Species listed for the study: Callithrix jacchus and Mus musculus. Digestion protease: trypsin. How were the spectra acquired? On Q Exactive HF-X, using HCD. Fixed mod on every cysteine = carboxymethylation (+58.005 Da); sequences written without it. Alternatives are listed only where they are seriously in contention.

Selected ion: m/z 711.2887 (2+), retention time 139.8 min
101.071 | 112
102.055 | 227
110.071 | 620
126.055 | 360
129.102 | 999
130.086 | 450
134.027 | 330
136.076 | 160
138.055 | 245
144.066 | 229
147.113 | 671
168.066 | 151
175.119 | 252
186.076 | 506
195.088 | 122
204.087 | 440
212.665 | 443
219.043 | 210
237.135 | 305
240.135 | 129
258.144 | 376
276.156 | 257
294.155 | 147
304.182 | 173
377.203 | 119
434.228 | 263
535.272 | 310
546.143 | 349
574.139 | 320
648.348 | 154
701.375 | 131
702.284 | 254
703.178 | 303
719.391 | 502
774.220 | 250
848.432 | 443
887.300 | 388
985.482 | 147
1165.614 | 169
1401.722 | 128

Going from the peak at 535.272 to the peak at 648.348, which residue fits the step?
The observed gap, 113.076, agrees with the residue mass of leucine or isoleucine (L/I), 113.084.

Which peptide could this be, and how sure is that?
CGCGHEALTGTEK, very strong

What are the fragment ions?
- 129.102: y1-18
- 147.113: y1
- 110.071: imm. H
- 719.391: y7
- 130.086: y1-17
- 848.432: y8
- 887.300: b8
- 258.144: y2-18
- 546.143: a5
- 134.027: a1
- 574.139: b5
- 535.272: y5
- 703.178: b6
- 434.228: y4
- 276.156: y2
- 702.284: precursor-18^2
- 774.220: b7
- 102.055: imm. E
- 219.043: b2
- 648.348: y6
- 985.482: y9
- 701.375: y7-18
- 195.088: internal-GH
- 377.203: y3

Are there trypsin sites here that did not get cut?
Zero.

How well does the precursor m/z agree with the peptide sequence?
The expected m/z is 711.2872, making the error +2.1 ppm.

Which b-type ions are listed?
b2, b5, b6, b7 and b8.